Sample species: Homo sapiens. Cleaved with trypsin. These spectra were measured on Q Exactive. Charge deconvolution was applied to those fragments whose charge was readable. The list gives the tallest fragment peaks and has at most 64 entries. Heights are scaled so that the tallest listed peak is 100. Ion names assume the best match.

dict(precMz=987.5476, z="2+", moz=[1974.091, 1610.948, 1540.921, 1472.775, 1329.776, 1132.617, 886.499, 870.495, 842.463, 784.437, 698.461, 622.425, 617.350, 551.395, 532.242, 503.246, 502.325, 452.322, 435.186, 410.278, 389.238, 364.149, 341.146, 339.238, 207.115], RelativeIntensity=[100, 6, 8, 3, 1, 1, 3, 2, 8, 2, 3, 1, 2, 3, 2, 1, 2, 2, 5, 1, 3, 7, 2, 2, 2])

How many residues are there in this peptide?
Number of residues: 17.

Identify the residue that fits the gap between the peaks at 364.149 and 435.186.
With a residue mass of 71.037, alanine (A) matches the gap of 71.037.

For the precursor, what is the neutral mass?
First m/z − 1.00728, then × 2: 1973.081 Da.

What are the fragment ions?
a2 = 207.115 | PIK internal = 339.238 | PQD internal = 341.146 | b3 = 364.149 | y3 = 389.238 | APIK internal = 410.278 | b4 = 435.186 | PIKL internal = 452.322 | y4 = 502.325 | b5 = 532.242 | y5 = 617.350 | PIKLVF internal = 698.461 | b14-H2O++ = 784.437 | y7 = 842.463 | y15++ = 870.495 | b8 = 886.499 | y11 = 1329.776 | b13 = 1472.775 | y14 = 1610.948 | precursor = 1974.091

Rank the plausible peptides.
{"SFEAPIKLVFPQDLLEK": "almost certain, 99%"}